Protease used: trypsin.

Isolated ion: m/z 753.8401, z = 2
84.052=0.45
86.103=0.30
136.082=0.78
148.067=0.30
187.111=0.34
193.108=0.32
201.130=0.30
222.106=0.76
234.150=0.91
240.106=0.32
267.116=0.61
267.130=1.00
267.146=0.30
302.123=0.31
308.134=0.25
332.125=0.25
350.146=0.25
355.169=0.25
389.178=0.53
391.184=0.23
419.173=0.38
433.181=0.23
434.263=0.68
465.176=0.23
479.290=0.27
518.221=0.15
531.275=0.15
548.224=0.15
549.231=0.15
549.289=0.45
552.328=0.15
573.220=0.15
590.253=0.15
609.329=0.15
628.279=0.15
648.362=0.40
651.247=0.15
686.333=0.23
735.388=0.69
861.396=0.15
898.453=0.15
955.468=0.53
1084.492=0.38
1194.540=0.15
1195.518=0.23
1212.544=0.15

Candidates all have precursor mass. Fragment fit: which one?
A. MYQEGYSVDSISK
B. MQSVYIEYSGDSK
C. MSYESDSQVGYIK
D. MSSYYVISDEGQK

The answer is A, MYQEGYSVDSISK. How many b and y ions does each candidate match? 6 for A, 0 for B, 0 for C and 0 for D.

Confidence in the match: 99%
Peak identities: y4 = 434.263; y5 +D = 549.289; y6 +V = 648.362; y7 +S = 735.388; y8 +Y = 898.453; y9 +G = 955.468; y5-H2O = 531.275; a2 = 267.116